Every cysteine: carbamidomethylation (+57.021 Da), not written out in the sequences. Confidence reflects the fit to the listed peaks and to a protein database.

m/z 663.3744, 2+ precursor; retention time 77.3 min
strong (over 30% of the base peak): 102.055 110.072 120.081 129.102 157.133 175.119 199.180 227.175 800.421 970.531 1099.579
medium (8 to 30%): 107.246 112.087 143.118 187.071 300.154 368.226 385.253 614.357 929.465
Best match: LLEGLGEAASPLR 99%
Molecular formula: C58H100N16O19; Precursor mass error: -0.6 ppm; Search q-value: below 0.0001; Precursor neutral mass: 1324.734 Da; Order taken from the database: G4-L5, G6-E7, A8-S10, P11-L12
Peak annotations: 175.119 (y1); 385.253 (y3); 614.357 (y6); 800.421 (y8); 970.531 (y10); 1099.579 (y11); 227.175 (b2); 368.226 (y3-NH3); 199.180 (a2); 187.071 (int(EG)); 300.154 (int(LEG)); 102.055 (immonium E); 112.087 (immonium R-NH3)

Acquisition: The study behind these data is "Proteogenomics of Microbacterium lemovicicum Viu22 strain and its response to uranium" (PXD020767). The analysed material came from Microbacterium sp. LEw-1055. Recorded for this sample: strain: Viu22. Peptides were generated by digestion with trypsin. Which instrument? Q Exactive HF.